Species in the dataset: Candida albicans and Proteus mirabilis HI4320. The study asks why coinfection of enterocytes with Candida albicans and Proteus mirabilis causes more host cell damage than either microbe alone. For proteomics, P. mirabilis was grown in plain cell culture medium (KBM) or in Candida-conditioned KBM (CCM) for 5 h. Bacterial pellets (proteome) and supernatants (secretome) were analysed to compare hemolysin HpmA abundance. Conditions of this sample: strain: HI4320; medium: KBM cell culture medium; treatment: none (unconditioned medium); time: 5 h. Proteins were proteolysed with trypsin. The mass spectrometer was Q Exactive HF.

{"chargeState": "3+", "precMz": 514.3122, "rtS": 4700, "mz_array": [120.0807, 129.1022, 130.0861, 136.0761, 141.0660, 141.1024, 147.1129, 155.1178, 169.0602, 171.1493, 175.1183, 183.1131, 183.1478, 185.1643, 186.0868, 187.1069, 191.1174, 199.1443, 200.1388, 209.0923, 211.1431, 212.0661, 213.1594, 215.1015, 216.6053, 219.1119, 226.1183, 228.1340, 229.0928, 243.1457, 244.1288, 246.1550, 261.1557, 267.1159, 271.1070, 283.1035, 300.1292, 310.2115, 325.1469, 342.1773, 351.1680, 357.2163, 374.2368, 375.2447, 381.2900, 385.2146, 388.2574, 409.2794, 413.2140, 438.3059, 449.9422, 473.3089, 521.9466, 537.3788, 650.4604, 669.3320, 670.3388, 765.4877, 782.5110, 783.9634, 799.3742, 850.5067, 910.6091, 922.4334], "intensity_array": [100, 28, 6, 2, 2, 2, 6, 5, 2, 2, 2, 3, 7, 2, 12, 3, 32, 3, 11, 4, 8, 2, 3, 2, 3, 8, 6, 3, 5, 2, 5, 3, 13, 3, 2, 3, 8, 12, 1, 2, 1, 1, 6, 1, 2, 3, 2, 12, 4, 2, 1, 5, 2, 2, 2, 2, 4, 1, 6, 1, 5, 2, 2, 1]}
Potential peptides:
#1 AFANNLKPIVVINK, probability 99%
Formula: C72H121N19O18
Bonds covered: 7 of 13
Protein's organism: Proteus mirabilis
Measured neutral mass: 1539.915 Da
Annotation:
- immonium F, 120.0807
- a2, 191.1174
- y1-H2O, 129.1022
- y2, 261.1557
- int PIV, 310.2115
- int PIVV, 409.2794
- int AN, 186.0868
- int NL-CO, 200.1388
- int ANN, 300.1292
- int PI, 211.1431
- b2, 219.1119
- int PI-CO, 183.1478
- y3, 374.2368
- y7, 782.5110
- y1, 147.1129
- y1-NH3, 130.0861
- y2-NH3, 244.1288
- int NN, 229.0928
- y4, 473.3089
- int ANNL, 413.2140
- int IV, 213.1594
- int VV, 199.1443
- int NL, 228.1340
- int IV-CO, 185.1643
- int KPIV, 438.3059
- y2-H2O, 243.1457
- int VV-CO, 171.1493
- int NNL, 342.1773
- y8, 910.6091
- y3-NH3, 357.2163
- y7-NH3, 765.4877